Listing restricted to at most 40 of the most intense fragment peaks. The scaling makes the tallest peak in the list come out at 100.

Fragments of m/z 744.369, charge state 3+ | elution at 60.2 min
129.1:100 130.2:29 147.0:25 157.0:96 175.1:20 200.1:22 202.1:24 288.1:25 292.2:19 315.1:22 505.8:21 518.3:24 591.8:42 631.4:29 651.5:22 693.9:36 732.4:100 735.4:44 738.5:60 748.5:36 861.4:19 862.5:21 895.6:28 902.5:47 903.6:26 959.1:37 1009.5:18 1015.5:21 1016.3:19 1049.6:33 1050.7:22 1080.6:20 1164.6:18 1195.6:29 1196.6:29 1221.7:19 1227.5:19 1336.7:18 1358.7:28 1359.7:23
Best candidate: NSLKEAN[Deamidated]HDGDFGITLTELR
Confidence: fairly confident
Modifications: deamidation on N7
Calculated mass: 2230.0866 Da
Explained intensity: 50%
Source protein: Plasma membrane calcium-transporting ATPase 1 (Atp2b1, G5E829)
Species: Mus musculus
Observed mass: 2230.085 Da
Order not fixed by the main ion series: N1-S2, K4-H8, T17-E18
Assigned peaks: y6 732.4; p-H2O+++ 738.5; y8 902.5; b11++ 591.8; y17++ 959.1; b13++ 693.9; y9 1049.6; y5 631.4; y8 isotope 903.6; y2 288.1; y4 518.3; b2 202.1; b3 315.1; y9 isotope 1050.7; y18++ 1015.5; b9++ 505.8; y1 175.1; y11 1221.7; y12 1336.7; y10 1164.6

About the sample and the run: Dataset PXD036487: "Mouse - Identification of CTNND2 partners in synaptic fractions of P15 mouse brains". The biological source of the sample is Mus musculus. The sample: strain: Swiss; material: brain synaptic membrane fraction; time: postnatal day 15. Protein digestion was performed with trypsin. Instrument = Orbitrap Fusion; fragmentation = HCD. Fragment tolerance: 0.5 m/z.